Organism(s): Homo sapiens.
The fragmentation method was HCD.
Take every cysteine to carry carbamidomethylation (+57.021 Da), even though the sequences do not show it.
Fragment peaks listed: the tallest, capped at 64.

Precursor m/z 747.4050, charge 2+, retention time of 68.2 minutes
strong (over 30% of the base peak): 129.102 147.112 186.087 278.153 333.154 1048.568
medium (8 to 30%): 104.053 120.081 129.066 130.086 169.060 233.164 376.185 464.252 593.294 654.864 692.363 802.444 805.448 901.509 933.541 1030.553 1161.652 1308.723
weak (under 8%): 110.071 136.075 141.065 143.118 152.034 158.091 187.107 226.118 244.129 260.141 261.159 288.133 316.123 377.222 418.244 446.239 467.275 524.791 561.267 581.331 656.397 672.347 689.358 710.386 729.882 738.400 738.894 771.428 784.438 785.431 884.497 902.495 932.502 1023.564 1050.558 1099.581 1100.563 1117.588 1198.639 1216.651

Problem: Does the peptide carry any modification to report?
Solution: No.

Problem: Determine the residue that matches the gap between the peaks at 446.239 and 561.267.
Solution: Gap of 115.028 observed, consistent with residue mass 115.027 for aspartate (D).

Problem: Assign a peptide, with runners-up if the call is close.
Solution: GQFIDKLVESVMK
Confidence: 0.99
Competing matches: nothing close

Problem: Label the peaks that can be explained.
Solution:
immonium M	104.053
immonium F	120.081
y1-H2O	129.102
y1-NH3	130.086
y1	147.112
a2	158.091
b2-NH3	169.060
b2	186.087
internal SV	187.107
internal FI-CO	233.164
internal DK	244.129
y2-H2O	260.141
internal FI	261.159
y2	278.153
b3	333.154
internal FID	376.185
y3	377.222
a4	418.244
b4	446.239
y4	464.252
y8++	467.275
y9++	524.791
b5	561.267
y10++	581.331
y5	593.294
y11++	654.864
b6	689.358
y6	692.363
y12-NH3++	710.386
prec-H2O++	738.400
prec-NH3++	738.894
b7-H2O	784.438
b7	802.444
y7	805.448
b8	901.509
y8	933.541
b9	1030.553
y9	1048.568
b10-H2O	1099.581
b10-NH3	1100.563
b10	1117.588
y10	1161.652
b11-H2O	1198.639
b11	1216.651
y11	1308.723

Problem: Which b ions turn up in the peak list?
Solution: b2, b3, b4, b5, b6, b7, b8, b9, b10 and b11.

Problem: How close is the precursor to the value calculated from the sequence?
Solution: Since the calculated m/z is 747.4053, the error works out to -0.3 ppm.

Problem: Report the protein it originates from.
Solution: A-kinase anchor protein 4 (AKAP4, Q5JQC9), residues 694 to 706.

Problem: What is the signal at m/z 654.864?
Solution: At m/z 654.864 the ion is y11++, which denotes the last 11 residues (FIDKLVESVMK), charge 2+.